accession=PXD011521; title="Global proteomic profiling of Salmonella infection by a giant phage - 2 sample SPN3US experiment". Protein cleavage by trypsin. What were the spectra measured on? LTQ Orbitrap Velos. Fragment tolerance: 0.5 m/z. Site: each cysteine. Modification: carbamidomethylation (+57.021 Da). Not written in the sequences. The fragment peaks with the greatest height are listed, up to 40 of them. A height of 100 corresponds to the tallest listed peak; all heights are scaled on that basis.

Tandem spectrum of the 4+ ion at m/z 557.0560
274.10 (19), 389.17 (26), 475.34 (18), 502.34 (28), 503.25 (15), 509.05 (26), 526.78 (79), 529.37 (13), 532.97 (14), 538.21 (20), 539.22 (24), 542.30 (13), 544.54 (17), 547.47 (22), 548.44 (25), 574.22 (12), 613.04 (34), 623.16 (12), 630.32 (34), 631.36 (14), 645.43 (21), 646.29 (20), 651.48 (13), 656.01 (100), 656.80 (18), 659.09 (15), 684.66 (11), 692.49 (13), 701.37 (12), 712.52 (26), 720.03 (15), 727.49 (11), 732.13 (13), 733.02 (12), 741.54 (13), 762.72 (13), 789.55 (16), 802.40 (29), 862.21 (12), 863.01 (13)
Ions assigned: y2 +VR 274.10 | y3 +D 389.17 | y4 +L 502.34 | y5 +Q 630.32 | y6 +A 701.37 | y7 +T 802.40 | b12^2 656.01 | b13^2 +L 712.52 | b15-H2O^2 789.55 | y5+i 631.36
Ranking:
1. LQALKDELGENVLTAQLDVR	0.90
Formula: C96H165N27O33 | Calculated mass: 2224.2063 Da | Precursor mass error: -5.1 ppm | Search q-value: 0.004 | Residues whose order the peaks leave open: L1-V12, V19-R20